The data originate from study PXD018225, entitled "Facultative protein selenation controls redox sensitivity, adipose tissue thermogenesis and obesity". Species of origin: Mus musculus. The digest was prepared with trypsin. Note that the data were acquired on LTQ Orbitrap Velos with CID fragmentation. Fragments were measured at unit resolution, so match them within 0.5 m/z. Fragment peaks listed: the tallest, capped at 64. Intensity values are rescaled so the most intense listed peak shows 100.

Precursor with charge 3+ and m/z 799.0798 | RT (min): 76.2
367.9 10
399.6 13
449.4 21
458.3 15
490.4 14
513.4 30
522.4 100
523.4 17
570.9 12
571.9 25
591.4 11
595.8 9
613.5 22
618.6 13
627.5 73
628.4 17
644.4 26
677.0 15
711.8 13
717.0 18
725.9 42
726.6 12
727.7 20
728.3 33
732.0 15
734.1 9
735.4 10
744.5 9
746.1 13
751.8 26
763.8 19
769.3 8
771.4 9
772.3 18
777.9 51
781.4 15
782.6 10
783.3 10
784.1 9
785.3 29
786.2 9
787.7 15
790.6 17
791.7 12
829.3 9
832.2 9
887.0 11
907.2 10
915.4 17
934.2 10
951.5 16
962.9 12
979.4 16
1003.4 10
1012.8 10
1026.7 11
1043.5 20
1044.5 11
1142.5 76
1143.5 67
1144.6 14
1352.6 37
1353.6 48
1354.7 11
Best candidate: (+229.16)-GSHM(+15.99)GTVQPIPC(+125.05)LLSMPTR - fairly confident, 90%
Mods: a TMT 6/10/11-plex tag on the N-terminus, oxidation on M4 and N-ethylmaleimide on C12 | Formula: C100[13C]4H172N27[15N]O30S3 | Precursor mass error: +4.8 ppm | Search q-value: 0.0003 | Protein match: Constitutive coactivator of PPAR-gamma-like protein 1 (FAM120A, Q6A0A9) | Protein positions: 518-536 | Protein's organism: Mus musculus | Measured neutral mass: 2394.218 Da | Stretches of unproven order: G1-T6, P11-L14, S15-R19
Assignments:
- y5, 591.4
- y9, 1142.5
- y9++, 571.9
- y11, 1352.6
- y11++, 677.0
- y13++, 790.6
- b7, 915.4
- b7++, 458.3
- b8, 1043.5
- b8++, 522.4
- b9++, 570.9
- b10++, 627.5
- b8 13C, 1044.5
- y9 13C, 1143.5